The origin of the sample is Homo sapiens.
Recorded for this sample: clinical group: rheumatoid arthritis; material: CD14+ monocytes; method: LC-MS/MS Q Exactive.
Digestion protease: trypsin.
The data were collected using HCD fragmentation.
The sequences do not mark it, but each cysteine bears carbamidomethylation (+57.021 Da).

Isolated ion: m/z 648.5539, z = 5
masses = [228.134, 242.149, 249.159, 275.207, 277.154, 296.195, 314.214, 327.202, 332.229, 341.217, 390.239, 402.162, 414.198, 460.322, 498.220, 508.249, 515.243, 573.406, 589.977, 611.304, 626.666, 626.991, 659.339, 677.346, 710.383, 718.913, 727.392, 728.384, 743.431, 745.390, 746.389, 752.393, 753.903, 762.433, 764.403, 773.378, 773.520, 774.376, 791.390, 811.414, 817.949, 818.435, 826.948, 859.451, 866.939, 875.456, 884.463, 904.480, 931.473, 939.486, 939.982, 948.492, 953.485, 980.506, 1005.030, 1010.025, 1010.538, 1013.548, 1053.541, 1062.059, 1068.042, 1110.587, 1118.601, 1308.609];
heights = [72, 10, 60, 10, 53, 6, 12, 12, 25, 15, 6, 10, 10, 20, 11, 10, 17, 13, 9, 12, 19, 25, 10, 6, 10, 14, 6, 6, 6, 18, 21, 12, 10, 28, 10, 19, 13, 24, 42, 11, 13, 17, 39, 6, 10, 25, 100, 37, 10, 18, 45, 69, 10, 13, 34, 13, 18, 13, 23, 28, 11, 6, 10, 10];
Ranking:
#1 IYLTADNLVLNLQDESFTRGSDSLIKGKK: 0.99
Molecular formula: C143H236N38O47; Intensity explained: 72%; Cleavages seen: 18 of 28; Measured neutral mass: 3237.733 Da; Stretches of unproven order: I1-Y2, T4-D6, F17-D22, S23-L24
Peak labels:
y2	275.207
y3	332.229
y4	460.322
y5	573.406
y7	773.520
y13^2	718.913
y14^2	762.433
y15^2	826.948
y16^2	884.463
y16^3	589.977
y17^2	948.492
y18^2	1005.030
y19^2	1062.059
y20^2	1118.601
b2	277.154
b3	390.239
b6	677.346
b7	791.390
b8	904.480
y15-H2O^2	817.949
y15-NH3^2	818.435
y16-H2O^2	875.456
y17-H2O^2	939.486
y17-NH3^2	939.982
y19-NH3^2	1053.541
b6-H2O	659.339
b7-H2O	773.378
a2	249.159
internal-NL	228.134
internal-LQ	242.149
internal-NLV	327.202
internal-LNL	341.217
internal-TADN	402.162
internal-ADNL	414.198